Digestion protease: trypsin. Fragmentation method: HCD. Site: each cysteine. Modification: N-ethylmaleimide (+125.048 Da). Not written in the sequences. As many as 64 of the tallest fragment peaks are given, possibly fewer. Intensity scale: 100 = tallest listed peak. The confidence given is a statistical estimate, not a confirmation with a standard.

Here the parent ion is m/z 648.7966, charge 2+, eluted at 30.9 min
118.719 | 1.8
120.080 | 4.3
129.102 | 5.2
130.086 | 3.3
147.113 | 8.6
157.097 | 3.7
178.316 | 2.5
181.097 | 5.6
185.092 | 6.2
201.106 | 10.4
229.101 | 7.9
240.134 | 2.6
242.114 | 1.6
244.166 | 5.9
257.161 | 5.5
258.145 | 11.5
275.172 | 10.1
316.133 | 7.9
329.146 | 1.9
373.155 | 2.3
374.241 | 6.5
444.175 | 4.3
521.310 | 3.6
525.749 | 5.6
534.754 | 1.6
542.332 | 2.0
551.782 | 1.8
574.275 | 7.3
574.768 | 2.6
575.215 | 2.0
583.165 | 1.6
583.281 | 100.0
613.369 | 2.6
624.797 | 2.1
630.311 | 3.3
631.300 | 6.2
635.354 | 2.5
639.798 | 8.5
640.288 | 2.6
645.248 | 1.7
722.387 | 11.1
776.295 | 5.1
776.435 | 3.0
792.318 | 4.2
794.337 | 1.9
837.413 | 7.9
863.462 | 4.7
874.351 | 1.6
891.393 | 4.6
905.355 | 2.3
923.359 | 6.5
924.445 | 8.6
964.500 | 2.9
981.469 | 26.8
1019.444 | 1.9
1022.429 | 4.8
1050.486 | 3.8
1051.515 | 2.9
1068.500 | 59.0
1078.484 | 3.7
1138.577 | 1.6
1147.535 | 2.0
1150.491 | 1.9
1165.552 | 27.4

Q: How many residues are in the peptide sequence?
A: 12 residues long.

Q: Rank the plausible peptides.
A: MPSGSDSNFVQK (confidence 99%)

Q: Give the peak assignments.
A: 120.080 = F immonium, 129.102 = y1-H2O, 130.086 = y1-NH3, 147.113 = y1, 157.097 = PS-CO internal, 185.092 = PS internal, 201.106 = a2, 229.101 = b2, 242.114 = PSG internal, 257.161 = y2-H2O, 258.145 = y2-NH3, 275.172 = y2, 316.133 = b3, 329.146 = PSGS internal, 373.155 = b4, 374.241 = y3, 444.175 = PSGSD internal, 521.310 = y4, 525.749 = y10-H2O^2, 534.754 = y10^2, 574.275 = y11-H2O^2, 574.768 = y11-NH3^2, 575.215 = b6, 583.281 = y11^2, 635.354 = y5, 639.798 = parent-H2O^2, 640.288 = parent-NH3^2, 722.387 = y6, 776.295 = b8, 837.413 = y7, 905.355 = b9-H2O, 923.359 = b9, 924.445 = y8, 981.469 = y9, 1022.429 = b10, 1050.486 = y10-H2O, 1068.500 = y10, 1147.535 = y11-H2O, 1150.491 = b11, 1165.552 = y11

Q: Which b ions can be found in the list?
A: b2, b3, b4, b6, b8, b9, b10 and b11.

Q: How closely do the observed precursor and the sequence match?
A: The calculated value is m/z 648.7981, and the resulting error is -2.3 ppm.